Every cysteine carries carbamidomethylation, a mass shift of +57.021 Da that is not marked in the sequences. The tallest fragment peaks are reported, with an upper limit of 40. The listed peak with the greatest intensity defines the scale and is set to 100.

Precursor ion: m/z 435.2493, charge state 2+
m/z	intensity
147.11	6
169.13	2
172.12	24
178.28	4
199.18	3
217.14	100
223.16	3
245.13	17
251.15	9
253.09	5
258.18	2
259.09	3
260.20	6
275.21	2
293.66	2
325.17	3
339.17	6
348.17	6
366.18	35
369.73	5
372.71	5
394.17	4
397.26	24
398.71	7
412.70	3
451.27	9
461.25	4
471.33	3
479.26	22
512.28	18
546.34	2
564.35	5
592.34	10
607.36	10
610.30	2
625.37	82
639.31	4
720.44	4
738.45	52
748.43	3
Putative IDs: {"MLLDHLK": "99%"}
Modifications: none; Elemental formula: C39H68N10O10S; Theoretical neutral mass: 868.4841 Da; Mass error: -0.0 ppm; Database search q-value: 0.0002
Marked peaks: 217.14 = a2, 625.37 = y5, 738.45 = y6, 366.18 = internal LDH, 397.26 = y3, 479.26 = internal LLDH, 512.28 = y4, 245.13 = b2, 607.36 = y5-H2O, 251.15 = internal HL, 260.20 = y2, 147.11 = y1, 253.09 = internal DH, 369.73 = y6^2, 720.44 = y6-H2O, 223.16 = internal HL-CO, 610.30 = b5

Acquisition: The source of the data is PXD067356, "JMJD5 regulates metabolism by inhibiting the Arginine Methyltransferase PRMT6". Species in the dataset: Homo sapiens and Mus musculus. Digestion of the proteins employed trypsin. Instrument = Orbitrap Fusion Lumos; fragmentation = HCD.